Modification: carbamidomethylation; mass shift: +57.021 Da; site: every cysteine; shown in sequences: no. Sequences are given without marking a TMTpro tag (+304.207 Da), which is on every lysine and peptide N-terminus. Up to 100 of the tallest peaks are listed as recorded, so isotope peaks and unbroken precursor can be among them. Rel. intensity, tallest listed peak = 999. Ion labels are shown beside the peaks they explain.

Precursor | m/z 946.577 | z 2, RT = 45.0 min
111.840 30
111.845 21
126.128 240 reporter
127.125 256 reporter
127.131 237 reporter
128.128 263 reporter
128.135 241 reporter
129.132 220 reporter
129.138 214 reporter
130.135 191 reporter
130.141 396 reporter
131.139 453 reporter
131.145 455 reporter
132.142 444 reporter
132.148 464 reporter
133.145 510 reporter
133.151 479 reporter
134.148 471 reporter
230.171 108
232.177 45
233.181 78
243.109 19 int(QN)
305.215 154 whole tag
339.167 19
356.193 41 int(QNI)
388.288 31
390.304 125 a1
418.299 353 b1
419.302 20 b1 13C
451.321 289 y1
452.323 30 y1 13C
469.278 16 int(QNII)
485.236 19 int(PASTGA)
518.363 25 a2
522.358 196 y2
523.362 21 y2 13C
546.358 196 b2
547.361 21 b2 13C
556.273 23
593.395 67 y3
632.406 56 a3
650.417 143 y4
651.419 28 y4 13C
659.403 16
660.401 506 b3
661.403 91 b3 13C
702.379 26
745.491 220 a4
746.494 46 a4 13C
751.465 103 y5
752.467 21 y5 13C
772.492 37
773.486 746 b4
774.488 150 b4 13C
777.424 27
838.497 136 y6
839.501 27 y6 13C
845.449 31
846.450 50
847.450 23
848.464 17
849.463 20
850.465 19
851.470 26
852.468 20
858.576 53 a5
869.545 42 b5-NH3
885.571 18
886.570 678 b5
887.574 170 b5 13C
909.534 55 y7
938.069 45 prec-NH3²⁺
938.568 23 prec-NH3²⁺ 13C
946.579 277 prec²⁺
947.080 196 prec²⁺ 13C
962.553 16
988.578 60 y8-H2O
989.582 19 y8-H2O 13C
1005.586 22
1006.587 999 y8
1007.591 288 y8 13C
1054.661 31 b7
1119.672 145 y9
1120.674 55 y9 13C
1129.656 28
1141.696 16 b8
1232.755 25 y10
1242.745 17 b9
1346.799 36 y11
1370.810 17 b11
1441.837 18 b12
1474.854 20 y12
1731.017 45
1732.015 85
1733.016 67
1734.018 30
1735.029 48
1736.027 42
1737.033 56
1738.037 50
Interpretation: LQNIIPASTGAAK - confident
PTMs: only the fixed ones; Calculated monoisotopic mass: 1891.1388 Da; Intensity explained: 92%; Bond coverage: 12 of 12; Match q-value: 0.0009; Organism: Homo sapiens; Residues the ladder does not order: none

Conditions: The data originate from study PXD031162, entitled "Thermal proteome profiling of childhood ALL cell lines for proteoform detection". Species sampled: Homo sapiens. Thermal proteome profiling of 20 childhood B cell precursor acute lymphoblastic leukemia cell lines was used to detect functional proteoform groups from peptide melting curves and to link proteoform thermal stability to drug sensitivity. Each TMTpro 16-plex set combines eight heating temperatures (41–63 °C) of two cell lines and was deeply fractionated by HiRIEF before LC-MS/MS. Recorded for this sample: material: cells; health: childhood B cell precursor acute lymphoblastic leukemia; extract: soluble protein after heat treatment; fraction: 56. Digestion: trypsin. Spectra from Q Exactive HF, fragmentation method HCD.